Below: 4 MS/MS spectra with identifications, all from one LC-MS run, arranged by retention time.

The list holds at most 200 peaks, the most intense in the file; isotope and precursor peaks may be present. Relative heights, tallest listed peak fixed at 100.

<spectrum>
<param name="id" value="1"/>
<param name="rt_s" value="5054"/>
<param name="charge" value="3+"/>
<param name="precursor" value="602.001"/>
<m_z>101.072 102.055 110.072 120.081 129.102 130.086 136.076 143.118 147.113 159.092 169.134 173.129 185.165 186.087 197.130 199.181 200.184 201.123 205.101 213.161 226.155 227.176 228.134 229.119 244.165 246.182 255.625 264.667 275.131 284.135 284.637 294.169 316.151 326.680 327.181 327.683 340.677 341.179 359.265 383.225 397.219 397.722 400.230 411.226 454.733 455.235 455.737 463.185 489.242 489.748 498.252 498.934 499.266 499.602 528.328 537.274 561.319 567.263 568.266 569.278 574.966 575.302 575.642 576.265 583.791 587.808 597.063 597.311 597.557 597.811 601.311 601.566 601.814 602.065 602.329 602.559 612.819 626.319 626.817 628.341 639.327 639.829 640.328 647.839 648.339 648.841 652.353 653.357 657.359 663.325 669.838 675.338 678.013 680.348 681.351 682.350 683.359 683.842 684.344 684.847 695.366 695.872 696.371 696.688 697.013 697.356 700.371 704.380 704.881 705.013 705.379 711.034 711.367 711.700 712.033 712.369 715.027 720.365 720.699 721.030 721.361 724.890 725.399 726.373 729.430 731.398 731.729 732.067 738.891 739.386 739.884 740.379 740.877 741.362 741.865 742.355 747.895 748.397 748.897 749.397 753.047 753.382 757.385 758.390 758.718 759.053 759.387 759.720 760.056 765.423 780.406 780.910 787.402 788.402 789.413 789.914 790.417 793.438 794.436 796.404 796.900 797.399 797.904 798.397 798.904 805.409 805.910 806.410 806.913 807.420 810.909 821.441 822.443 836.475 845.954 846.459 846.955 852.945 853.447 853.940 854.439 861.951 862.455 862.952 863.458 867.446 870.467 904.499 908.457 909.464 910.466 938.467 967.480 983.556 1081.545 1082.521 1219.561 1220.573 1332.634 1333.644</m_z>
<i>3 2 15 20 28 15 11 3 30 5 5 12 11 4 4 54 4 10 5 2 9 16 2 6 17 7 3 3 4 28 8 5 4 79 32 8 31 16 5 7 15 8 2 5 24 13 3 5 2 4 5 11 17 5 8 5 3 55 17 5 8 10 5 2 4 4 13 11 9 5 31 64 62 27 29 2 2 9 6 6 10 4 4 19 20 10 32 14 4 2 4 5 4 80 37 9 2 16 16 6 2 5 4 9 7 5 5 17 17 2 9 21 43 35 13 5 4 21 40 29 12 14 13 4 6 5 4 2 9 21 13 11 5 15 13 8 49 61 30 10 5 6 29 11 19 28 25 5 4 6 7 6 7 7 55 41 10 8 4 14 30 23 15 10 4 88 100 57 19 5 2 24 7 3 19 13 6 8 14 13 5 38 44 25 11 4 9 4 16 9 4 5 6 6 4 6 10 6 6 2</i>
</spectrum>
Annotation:
| m/z | ion |
|---|---|
| 147.113 | y1 +K |
| 246.182 | y2 +V |
| 359.265 | y3 +L |
| 561.319 | y5 +SD |
| 821.441 | y7 +PY |
| 411.226 | y7^2+ |
| 724.890 | y13^2+ |
| 789.413 | y14^2+ +E |
| 845.954 | y15^2+ +L |
| 227.176 | b2 +LL |
| 983.556 | b9 |
| 129.102 | y1-H2O |
| 130.086 | y1-NH3 |
| 780.406 | y14-H2O^2+ |
| 199.181 | a2 |
| 102.055 | imm(E) |
| 136.076 | imm(Y) |
| 200.184 | a2 iso1 |
| 780.910 | y14-H2O^2+ iso1 |
| 789.914 | y14^2+ iso1 |
| 790.417 | y14^2+ iso2 |
| 822.443 | y7 iso1 |
| 846.459 | y15^2+ iso1 |
| 846.955 | y15^2+ iso2 |
Candidates, best first:
#1 LLETLRAADPYSDLVK | high, 90%
Modifications: none | Elemental formula: C81H134N20O26 | Bonds covered: 8 of 15 | Taxon: Mus musculus

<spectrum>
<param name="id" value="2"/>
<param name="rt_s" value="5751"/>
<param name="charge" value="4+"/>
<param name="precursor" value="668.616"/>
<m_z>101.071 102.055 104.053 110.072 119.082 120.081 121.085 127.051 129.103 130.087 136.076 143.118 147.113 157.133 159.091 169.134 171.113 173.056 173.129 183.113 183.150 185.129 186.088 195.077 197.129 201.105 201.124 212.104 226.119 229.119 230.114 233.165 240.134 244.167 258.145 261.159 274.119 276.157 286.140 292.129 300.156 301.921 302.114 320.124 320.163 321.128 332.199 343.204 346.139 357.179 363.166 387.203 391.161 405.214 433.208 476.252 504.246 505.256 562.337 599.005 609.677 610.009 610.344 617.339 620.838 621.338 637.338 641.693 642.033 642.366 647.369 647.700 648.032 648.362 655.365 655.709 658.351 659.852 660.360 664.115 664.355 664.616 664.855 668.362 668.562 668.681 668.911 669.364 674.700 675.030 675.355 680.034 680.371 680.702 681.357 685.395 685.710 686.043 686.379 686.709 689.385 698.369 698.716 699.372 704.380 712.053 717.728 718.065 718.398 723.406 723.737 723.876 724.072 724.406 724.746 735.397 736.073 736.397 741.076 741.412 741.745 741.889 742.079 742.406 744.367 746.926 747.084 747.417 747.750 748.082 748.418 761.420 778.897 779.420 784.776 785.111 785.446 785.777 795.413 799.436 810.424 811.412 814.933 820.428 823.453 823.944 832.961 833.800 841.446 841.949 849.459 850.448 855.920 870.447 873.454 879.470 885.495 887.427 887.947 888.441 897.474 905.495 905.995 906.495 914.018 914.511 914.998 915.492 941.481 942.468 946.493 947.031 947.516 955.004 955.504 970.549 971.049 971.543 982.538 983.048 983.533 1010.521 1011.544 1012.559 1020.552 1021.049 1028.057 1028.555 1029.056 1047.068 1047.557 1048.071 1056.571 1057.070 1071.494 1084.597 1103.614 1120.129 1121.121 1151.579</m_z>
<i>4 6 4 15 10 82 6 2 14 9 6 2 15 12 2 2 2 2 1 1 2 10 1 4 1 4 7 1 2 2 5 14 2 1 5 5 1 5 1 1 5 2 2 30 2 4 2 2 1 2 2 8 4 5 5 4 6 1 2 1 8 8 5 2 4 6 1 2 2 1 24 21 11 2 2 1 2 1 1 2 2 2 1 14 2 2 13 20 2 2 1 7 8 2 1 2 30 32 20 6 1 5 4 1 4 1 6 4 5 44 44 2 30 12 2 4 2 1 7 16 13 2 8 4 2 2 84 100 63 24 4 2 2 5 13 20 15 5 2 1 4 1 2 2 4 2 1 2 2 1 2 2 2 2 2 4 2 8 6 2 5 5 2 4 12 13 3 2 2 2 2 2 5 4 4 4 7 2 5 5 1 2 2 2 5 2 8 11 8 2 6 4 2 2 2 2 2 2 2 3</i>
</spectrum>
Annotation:
| m/z | ion |
|---|---|
| 147.113 | y1 +K |
| 276.157 | y2 +E |
| 885.495 | y15^2+ |
| 914.018 | y16^2+ +G |
| 609.677 | y16^3+ |
| 970.549 | y17^2+ +L |
| 647.369 | y17^3+ |
| 1028.057 | y18^2+ +D |
| 685.710 | y18^3+ |
| 1084.597 | y19^2+ +L |
| 723.406 | y19^3+ |
| 1120.129 | y20^2+ +A |
| 747.084 | y20^3+ |
| 784.776 | y21^3+ +I |
| 833.800 | y22^3+ +F |
| 173.056 | b2 +GD |
| 320.124 | b3 +F |
| 433.208 | b4 +I |
| 504.246 | b5 +A |
| 617.339 | b6 +L |
| 799.436 | b22^3+ |
| 129.103 | y1-H2O |
| 130.087 | y1-NH3 |
| 258.145 | y2-H2O |
| 905.495 | y16-NH3^2+ |
| 302.114 | b3-H2O |
| 941.481 | b10-H2O |
| 292.129 | a3 |
| 405.214 | a4 |
| 476.252 | a5 |
| 664.115 | precursor-H2O^4+ |
| 664.355 | precursor-NH3^4+ |
| 143.118 | int(LG-CO) |
| 157.133 | int(IA-CO) |
| 171.113 | int(LG) |
| 185.129 | int(IA) |
| 201.124 | int(LD-CO) |
| 229.119 | int(LD) |
| 233.165 | int(FI-CO) |
| 261.159 | int(FI) |
| 286.140 | int(DLG) |
| 300.156 | int(ALD) |
| 332.199 | int(FIA) |
| 101.071 | imm(Q) |
| 102.055 | imm(E) |
| 110.072 | imm(H) |
| 120.081 | imm(F) |
| 121.085 | imm(F) iso1 |
| 321.128 | b3 iso1 |
| 610.009 | y16^3+ iso1 |
| 610.344 | y16^3+ iso2 |
| 647.700 | y17^3+ iso1 |
| 648.032 | y17^3+ iso2 |
| 648.362 | y17^3+ iso3 |
| 686.043 | y18^3+ iso1 |
| 686.379 | y18^3+ iso2 |
| 686.709 | y18^3+ iso3 |
| 723.737 | y19^3+ iso1 |
| 724.072 | y19^3+ iso2 |
| 724.406 | y19^3+ iso3 |
| 747.417 | y20^3+ iso1 |
| 747.750 | y20^3+ iso2 |
| 748.082 | y20^3+ iso3 |
| 785.111 | y21^3+ iso1 |
| 785.446 | y21^3+ iso2 |
| 785.777 | y21^3+ iso3 |
| 905.995 | y16-NH3^2+ iso1 |
| 906.495 | y16-NH3^2+ iso2 |
| 971.049 | y17^2+ iso1 |
| 971.543 | y17^2+ iso2 |
| 1028.555 | y18^2+ iso1 |
| 1029.056 | y18^2+ iso2 |
Candidates, best first:
#1 GDFIALDLGGSSFRILRVQVNHEK | high, 90%
Modifications: none | Elemental formula: C119H191N35O35 | Bonds covered: 10 of 23 | Taxon: Mus musculus

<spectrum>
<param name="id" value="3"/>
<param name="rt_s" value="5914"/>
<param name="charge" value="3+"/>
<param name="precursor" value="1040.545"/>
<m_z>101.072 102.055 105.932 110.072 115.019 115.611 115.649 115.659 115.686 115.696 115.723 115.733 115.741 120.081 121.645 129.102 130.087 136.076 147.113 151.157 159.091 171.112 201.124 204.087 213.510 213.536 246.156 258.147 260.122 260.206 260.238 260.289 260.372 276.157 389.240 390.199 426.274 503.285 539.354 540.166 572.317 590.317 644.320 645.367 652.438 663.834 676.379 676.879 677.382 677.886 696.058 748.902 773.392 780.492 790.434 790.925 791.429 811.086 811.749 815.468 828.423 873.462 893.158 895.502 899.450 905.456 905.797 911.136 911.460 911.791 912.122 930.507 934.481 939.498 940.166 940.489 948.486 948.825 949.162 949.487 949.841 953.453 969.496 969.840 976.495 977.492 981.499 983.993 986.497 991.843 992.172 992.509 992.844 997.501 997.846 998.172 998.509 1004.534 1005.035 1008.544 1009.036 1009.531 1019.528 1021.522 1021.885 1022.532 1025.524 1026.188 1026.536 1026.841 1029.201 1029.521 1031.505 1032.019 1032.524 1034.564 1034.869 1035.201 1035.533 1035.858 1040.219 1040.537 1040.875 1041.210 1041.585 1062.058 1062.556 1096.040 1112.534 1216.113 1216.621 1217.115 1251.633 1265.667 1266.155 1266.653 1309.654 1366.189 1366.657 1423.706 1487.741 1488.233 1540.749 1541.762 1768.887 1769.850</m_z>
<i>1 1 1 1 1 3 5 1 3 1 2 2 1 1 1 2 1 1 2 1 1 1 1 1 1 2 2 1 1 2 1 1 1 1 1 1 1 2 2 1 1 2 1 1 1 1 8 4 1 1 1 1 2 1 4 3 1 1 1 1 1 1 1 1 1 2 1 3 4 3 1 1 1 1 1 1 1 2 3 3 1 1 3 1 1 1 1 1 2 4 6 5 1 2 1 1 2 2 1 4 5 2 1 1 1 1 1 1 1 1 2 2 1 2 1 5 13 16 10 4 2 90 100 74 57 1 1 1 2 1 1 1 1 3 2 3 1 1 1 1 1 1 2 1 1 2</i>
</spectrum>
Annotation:
| m/z | ion |
|---|---|
| 147.113 | y1 +K |
| 276.157 | y2 +E |
| 389.240 | y3 +L |
| 503.285 | y4 +N |
| 590.317 | y5 +S |
| 676.379 | y11^2+ |
| 790.434 | y13^2+ +LD |
| 1004.534 | y17^2+ |
| 1062.058 | y18^2+ +D |
| 997.501 | b8 |
| 1112.534 | b9 +D |
| 663.834 | b11^2+ +LT |
| 1540.749 | b13 +VD |
| 1768.887 | b15 +LD |
| 953.453 | b16^2+ +H |
| 1216.113 | b20^2+ |
| 1265.667 | b21^2+ +V |
| 1366.189 | b23^2+ +SN |
| 129.102 | y1-H2O |
| 130.087 | y1-NH3 |
| 258.147 | y2-H2O |
| 939.498 | y16-NH3^2+ |
| 1309.654 | b11-NH3 |
| 1034.869 | precursor-NH3^3+ |
| 1040.537 | precursor^3+ |
| 101.072 | imm(Q) |
| 102.055 | imm(E) |
| 110.072 | imm(H) |
| 676.879 | y11^2+ iso1 |
| 677.382 | y11^2+ iso2 |
| 677.886 | y11^2+ iso3 |
| 998.509 | b8 iso1 |
| 1005.035 | y17^2+ iso1 |
| 1035.201 | precursor-NH3^3+ iso1 |
| 1035.533 | precursor-NH3^3+ iso2 |
| 1035.858 | precursor-NH3^3+ iso3 |
| 1040.875 | precursor^3+ iso1 |
| 1041.210 | precursor^3+ iso2 |
| 1062.556 | y18^2+ iso1 |
| 1216.621 | b20^2+ iso1 |
| 1217.115 | b20^2+ iso2 |
| 1541.762 | b13 iso1 |
Candidates, best first:
#1 NRLQQELDDLTVDLDHQRQIVSNLEK | high, 90%
Modifications: none | Elemental formula: C131H219N41O47 | Bonds covered: 12 of 25 | Taxon: Mus musculus

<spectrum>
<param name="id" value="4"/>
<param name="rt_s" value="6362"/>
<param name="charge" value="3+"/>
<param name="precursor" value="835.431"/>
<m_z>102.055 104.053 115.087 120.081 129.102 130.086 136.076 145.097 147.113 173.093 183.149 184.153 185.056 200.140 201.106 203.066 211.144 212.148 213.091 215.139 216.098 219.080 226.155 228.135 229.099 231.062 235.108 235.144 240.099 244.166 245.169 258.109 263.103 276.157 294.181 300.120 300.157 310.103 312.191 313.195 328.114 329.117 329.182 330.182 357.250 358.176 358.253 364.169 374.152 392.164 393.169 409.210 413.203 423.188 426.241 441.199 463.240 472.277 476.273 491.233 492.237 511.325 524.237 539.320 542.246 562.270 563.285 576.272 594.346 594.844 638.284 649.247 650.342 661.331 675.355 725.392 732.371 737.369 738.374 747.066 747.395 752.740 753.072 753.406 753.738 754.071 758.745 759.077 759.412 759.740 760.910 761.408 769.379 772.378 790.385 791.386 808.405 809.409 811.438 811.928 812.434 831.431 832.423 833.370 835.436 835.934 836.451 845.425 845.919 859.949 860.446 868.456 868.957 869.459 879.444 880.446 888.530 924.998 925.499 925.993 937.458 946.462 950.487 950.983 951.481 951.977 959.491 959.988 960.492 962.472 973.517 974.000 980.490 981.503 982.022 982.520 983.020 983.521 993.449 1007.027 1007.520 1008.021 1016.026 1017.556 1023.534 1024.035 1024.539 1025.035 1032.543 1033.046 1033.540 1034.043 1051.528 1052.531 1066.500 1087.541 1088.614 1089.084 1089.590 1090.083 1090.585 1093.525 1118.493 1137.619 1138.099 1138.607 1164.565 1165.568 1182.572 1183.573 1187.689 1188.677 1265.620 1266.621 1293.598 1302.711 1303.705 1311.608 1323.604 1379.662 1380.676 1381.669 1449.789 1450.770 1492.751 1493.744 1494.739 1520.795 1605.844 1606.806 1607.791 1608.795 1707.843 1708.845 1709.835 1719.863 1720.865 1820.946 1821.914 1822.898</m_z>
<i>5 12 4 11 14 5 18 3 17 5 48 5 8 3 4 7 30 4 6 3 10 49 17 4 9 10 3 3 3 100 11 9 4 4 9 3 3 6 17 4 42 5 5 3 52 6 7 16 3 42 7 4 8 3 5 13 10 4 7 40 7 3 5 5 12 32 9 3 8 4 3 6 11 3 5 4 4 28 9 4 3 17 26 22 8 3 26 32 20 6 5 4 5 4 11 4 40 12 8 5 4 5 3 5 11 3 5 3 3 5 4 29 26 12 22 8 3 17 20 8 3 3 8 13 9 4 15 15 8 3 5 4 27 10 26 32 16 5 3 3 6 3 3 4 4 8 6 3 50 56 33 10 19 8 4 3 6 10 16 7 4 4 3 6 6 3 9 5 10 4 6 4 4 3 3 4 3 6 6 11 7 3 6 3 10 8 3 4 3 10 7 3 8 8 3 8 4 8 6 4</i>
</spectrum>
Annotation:
| m/z | ion |
|---|---|
| 147.113 | y1 +K |
| 244.166 | y2 +P |
| 357.250 | y3 +I |
| 472.277 | y4 +D |
| 888.530 | y7 +RFL |
| 1088.614 | y9 +AE |
| 1187.689 | y10 +V |
| 594.346 | y10^2+ |
| 1302.711 | y11 +D |
| 1449.789 | y12 +F |
| 725.392 | y12^2+ |
| 1520.795 | y13 +A |
| 760.910 | y13^2+ |
| 811.438 | y14^2+ +T |
| 868.456 | y15^2+ +N |
| 924.998 | y16^2+ +L |
| 982.022 | y17^2+ +N |
| 1032.543 | y18^2+ +T |
| 1089.084 | y19^2+ +L |
| 1137.619 | y20^2+ +P |
| 758.745 | y20^3+ |
| 231.062 | b2 +DD |
| 328.114 | b3 +P |
| 441.199 | b4 +L |
| 542.246 | b5 +T |
| 769.379 | b7 +NL |
| 129.102 | y1-H2O |
| 130.086 | y1-NH3 |
| 226.155 | y2-H2O |
| 859.949 | y15-NH3^2+ |
| 973.517 | y17-NH3^2+ |
| 1023.534 | y18-H2O^2+ |
| 1024.035 | y18-NH3^2+ |
| 310.103 | b3-H2O |
| 423.188 | b4-H2O |
| 524.237 | b5-H2O |
| 638.284 | b6-H2O |
| 203.066 | a2 |
| 300.120 | a3 |
| 413.203 | a4 |
| 294.181 | int(PLT-H2O) |
| 300.157 | int(VAE) |
| 312.191 | int(PLT) |
| 329.182 | int(LTN) |
| 539.320 | int(PLTNL) |
| 102.055 | imm(E) |
| 120.081 | imm(F) |
| 245.169 | y2 iso1 |
| 313.195 | int(PLT) iso1 |
| 329.117 | b3 iso1 |
| 358.253 | y3 iso1 |
| 594.844 | y10^2+ iso1 |
| 759.077 | y20^3+ iso1 |
| 759.412 | y20^3+ iso2 |
| 759.740 | y20^3+ iso3 |
| 761.408 | y13^2+ iso1 |
| 860.446 | y15-NH3^2+ iso1 |
| 868.957 | y15^2+ iso1 |
| 869.459 | y15^2+ iso2 |
| 925.499 | y16^2+ iso1 |
| 925.993 | y16^2+ iso2 |
| 982.520 | y17^2+ iso1 |
| 983.020 | y17^2+ iso2 |
| 983.521 | y17^2+ iso3 |
| 1024.539 | y18-NH3^2+ iso1 |
| 1025.035 | y18-NH3^2+ iso2 |
| 1033.046 | y18^2+ iso1 |
| 1033.540 | y18^2+ iso2 |
| 1034.043 | y18^2+ iso3 |
| 1089.590 | y19^2+ iso1 |
| 1090.083 | y19^2+ iso2 |
| 1090.585 | y19^2+ iso3 |
| 1303.705 | y11 iso1 |
Candidates, best first:
#1 DDPLTNLNTAFDVAERFLDIPK | very high, 99%
Modifications: none | Elemental formula: C112H174N28O37 | Bonds covered: 17 of 21 | Taxon: Mus musculus

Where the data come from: Sample: Mus musculus. Digest: trypsin. Data were collected with HCD fragmentation on Q Exactive HF.